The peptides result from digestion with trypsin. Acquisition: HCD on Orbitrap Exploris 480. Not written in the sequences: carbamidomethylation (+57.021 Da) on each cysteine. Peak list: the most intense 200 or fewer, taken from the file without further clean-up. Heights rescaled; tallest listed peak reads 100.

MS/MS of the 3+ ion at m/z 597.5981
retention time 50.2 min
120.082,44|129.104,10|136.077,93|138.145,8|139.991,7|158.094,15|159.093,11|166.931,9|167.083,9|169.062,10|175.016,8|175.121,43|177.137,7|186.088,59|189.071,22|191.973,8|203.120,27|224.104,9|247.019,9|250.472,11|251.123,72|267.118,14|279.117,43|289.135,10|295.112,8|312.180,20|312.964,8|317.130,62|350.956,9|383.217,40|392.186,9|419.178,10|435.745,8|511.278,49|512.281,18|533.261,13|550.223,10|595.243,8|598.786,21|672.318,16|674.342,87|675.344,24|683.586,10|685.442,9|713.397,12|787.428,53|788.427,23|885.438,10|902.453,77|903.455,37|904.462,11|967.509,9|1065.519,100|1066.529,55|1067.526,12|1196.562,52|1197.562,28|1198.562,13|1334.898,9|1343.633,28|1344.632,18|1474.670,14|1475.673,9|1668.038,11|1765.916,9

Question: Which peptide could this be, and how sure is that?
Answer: {"MGQMFMYDLYQAHR": 0.99}

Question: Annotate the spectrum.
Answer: F immonium (120.082); Y immonium (136.077); y1-NH3 (158.094); y1 (175.121); int GQ (186.088); b2 (189.071); int MF-CO (251.123); int MY-CO (267.118); int MF (279.117); a3 (289.135); int MY (295.112); y2 (312.180); b3 (317.130); y3 (383.217); int YDL (392.186); y4 (511.278); y4 13C (512.281); y8 2+ (533.261); b5 (595.243); y10 2+ (672.318); y5 (674.342); y5 13C (675.344); y6 (787.428); y6 13C (788.427); y7 (902.453); y7 13C (903.455); y7 13C2 (904.462); y8 (1065.519); y8 13C (1066.529); y8 13C2 (1067.526); y9 (1196.562); y9 13C (1197.562); y9 13C2 (1198.562); y10 (1343.633); y10 13C (1344.632); y11 (1474.670); y11 13C (1475.673)